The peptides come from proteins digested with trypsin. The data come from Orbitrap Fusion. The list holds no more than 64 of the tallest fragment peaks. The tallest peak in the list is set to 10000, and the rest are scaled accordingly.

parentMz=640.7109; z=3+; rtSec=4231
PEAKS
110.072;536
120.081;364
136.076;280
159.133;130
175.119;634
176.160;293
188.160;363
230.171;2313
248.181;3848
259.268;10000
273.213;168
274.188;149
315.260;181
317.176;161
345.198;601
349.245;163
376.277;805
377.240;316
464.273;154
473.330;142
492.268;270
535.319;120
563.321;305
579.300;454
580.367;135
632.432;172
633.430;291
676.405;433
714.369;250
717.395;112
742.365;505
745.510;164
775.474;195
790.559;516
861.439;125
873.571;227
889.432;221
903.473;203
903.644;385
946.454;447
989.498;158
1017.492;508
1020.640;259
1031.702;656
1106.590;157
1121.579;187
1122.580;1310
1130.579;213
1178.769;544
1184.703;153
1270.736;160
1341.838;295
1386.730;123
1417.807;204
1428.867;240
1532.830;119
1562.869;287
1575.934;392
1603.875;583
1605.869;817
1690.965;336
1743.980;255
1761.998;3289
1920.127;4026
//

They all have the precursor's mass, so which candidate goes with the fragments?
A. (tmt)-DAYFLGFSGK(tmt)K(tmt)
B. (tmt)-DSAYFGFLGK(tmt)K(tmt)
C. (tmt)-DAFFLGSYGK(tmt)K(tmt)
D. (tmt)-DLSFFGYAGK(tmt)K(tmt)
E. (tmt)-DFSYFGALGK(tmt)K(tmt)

Answer: E

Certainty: 99%
Interpreted peaks:
precursor 1920.127
intact tag 230.171
y1 376.277
y6 1031.702
b1 345.198
y7 1178.769
y3 790.559
b7 1017.492
b4 742.365
b3 579.300
b6 946.454
y10 1575.934
y4 903.644
imm. F 120.081
y8 1341.838
imm. Y 136.076
b2 492.268
a4 714.369
y9 1428.867
b5 889.432
b8 1130.579
a7 989.498
a2 464.273
a5 861.439